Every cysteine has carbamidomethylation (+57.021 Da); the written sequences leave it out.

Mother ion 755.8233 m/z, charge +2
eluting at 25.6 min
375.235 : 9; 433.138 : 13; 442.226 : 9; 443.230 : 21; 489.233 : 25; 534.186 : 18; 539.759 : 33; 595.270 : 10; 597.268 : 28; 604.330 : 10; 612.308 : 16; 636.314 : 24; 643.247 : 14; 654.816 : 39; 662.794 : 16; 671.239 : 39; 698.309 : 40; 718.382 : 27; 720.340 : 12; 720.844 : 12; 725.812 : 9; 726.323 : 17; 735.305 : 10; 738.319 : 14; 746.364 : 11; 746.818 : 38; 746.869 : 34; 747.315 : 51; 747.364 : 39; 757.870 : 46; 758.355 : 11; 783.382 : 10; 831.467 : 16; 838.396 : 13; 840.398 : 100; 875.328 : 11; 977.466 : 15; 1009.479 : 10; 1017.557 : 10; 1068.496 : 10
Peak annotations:
636.314 → y6
783.382 → y7
840.398 → y8
977.466 → y9
489.233 → y9++
539.759 → y10++
597.268 → y11++
662.794 → y12++
698.309 → y13++
433.138 → b4
534.186 → b5
671.239 → b6
875.328 → b8
643.247 → a6
746.818 → prec-H2O++
747.315 → prec-NH3++
Best hit: DAMDTHGFGMSSVR
ID confidence: almost certain, 99%
Mods: none; Formula: C61H95N19O22S2; Bond coverage: 8 of 13; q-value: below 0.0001; Protein match: 2-amino-3-ketobutyrate coenzyme A ligase (kbl, A0ABY0LDL3); Precursor neutral mass: 1509.632 Da; Order taken from the database: G9-R14

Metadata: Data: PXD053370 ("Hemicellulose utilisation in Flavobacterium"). Taxonomy: Flavobacterium sp. F52. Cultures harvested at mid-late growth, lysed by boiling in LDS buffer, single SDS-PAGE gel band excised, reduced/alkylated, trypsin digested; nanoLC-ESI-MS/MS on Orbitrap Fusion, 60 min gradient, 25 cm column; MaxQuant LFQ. For digestion, trypsin was used. MS/MS acquired on Orbitrap Fusion.